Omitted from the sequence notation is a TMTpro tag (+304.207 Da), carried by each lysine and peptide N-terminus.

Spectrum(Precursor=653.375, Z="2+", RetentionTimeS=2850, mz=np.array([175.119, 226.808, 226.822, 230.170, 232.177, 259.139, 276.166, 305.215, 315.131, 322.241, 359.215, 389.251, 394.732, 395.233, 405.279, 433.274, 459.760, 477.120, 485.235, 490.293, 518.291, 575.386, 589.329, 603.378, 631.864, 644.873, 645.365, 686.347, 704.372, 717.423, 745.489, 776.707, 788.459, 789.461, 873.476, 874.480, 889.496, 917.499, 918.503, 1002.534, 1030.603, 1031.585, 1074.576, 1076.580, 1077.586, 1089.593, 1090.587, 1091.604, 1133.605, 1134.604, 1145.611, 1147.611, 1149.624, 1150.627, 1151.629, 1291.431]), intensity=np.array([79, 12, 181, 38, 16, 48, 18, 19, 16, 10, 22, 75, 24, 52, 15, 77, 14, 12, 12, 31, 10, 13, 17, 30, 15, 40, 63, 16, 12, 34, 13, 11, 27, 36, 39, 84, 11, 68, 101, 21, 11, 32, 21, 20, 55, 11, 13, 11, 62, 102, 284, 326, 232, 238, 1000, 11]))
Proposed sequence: QGLNAELTR (secure, 99%)
Modified residues: only the fixed ones
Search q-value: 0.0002
Neutral mass: 1304.735 Da
Order not fixed by the main ion series: none
Matched peaks: 175.119 [y1+] | 259.139 [y2-NH3+] | 276.166 [y2+] | 305.215 [cleaved tag] | 389.251 [y3+] | 405.279 [a1+] | 433.274 [b1+] | 490.293 [b2+] | 518.291 [y4+] | 575.386 [a3+] | 589.329 [y5+] | 603.378 [b3+] | 686.347 [y6-NH3+] | 717.423 [b4+] | 788.459 [b5+] | 873.476 [y8+] | 917.499 [b6+]

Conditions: Proteins were digested with trypsin. The mass spectrometer used for acquisition was Orbitrap Fusion Lumos.